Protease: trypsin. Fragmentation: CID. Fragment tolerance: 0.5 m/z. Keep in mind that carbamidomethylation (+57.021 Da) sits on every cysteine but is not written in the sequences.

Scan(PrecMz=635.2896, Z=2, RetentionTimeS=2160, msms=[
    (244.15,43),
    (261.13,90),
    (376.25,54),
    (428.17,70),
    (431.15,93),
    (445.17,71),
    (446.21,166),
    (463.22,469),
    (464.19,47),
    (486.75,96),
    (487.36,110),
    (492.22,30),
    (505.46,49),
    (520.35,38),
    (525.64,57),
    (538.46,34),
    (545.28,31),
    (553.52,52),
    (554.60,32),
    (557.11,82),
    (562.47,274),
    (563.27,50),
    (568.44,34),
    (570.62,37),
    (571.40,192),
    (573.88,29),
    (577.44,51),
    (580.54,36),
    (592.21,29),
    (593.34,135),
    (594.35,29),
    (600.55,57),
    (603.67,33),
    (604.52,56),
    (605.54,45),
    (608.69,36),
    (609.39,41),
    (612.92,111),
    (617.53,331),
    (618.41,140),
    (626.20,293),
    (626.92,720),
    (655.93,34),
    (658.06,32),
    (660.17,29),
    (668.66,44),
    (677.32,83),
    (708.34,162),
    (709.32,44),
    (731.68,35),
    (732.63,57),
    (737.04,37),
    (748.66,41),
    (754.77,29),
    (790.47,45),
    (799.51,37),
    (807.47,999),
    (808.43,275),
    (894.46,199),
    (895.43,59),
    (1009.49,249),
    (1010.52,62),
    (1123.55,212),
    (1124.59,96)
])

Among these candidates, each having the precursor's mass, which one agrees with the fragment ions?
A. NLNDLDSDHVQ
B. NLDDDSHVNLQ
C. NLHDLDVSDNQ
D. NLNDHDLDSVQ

C

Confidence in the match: 0.99
What each peak is:
ion	m/z
y2-NH3	244.15
y2	261.13
y3	376.25
y4-H2O	445.17
y4-NH3	446.21
y4	463.22
y4 13C	464.19
y5-NH3	545.28
b10++ or y5	562.47
b5	593.34
b5 13C	594.35
prec-H2O++	626.20
y6	677.32
b6	708.34
b6 13C	709.32
b7	807.47
b7 13C	808.43
b8	894.46
b8 13C	895.43
b9	1009.49
b9 13C	1010.52
b10	1123.55
b10 13C	1124.59